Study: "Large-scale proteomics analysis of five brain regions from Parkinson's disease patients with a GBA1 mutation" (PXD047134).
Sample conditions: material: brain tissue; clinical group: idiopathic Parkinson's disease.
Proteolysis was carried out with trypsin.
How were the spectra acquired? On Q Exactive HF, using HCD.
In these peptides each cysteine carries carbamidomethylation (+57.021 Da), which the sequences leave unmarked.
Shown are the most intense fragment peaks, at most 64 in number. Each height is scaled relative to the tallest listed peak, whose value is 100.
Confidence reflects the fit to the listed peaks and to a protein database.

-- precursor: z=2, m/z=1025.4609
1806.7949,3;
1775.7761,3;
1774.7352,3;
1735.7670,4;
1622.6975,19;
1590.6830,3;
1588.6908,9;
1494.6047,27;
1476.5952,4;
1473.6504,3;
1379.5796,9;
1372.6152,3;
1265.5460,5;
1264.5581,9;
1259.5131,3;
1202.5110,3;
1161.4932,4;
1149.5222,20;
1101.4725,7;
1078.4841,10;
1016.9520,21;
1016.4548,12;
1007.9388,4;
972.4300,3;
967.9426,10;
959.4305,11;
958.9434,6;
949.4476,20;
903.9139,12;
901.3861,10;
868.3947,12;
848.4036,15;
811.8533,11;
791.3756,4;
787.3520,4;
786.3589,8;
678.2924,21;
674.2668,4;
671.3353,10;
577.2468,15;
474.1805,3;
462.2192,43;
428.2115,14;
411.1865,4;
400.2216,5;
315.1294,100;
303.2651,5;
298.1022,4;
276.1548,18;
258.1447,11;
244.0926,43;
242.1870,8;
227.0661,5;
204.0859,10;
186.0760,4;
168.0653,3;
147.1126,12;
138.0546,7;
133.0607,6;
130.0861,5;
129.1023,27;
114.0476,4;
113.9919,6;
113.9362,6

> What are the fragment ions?
147.1126 -> y1 +K, 276.1548 -> y2 +E, 462.2192 -> y4 +GE, 577.2468 -> y5 +D, 678.2924 -> y6 +T, 791.3756 -> y7 +L, 848.4036 -> y8 +G, 949.4476 -> y9 +T, 1078.4841 -> y10 +E, 1149.5222 -> y11 +A, 1264.5581 -> y12 +D, 1379.5796 -> y13 +D, 1494.6047 -> y14 +D, 1622.6975 -> y15 +K, 811.8533 -> y15 2+, 1735.7670 -> y16 +L, 868.3947 -> y16 2+, 903.9139 -> y17 2+ +A, 967.9426 -> y18 2+ +Q, 244.0926 -> b2 +DQ, 315.1294 -> b3 +A, 428.2115 -> b4 +L, 671.3353 -> b6 +KD, 786.3589 -> b7 +D, 901.3861 -> b8 +D, 972.4300 -> b9 +A, 1101.4725 -> b10 +E, 1202.5110 -> b11 +T, 1372.6152 -> b13 +GL, 1473.6504 -> b14 +T, 1588.6908 -> b15 +D, 129.1023 -> y1-H2O, 130.0861 -> y1-NH3, 258.1447 -> y2-H2O, 1476.5952 -> y14-H2O, 958.9434 -> y18-H2O 2+, 959.4305 -> y18-NH3 2+, 227.0661 -> b2-NH3, 298.1022 -> b3-NH3, 411.1865 -> b4-NH3, 1016.4548 -> parent-H2O 2+, 1016.9520 -> parent-NH3 2+, 242.1870 -> internal LK, 474.1805 -> internal KDDD

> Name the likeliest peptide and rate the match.
DQALKDDDAETGLTDGEEK
P(correct): 99%
Other contenders: none

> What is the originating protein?
Synaptotagmin-1 (SYT1, P21579), residues 116 to 134.

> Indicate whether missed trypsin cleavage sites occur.
Yes, 1; the enzyme did not cut after K5.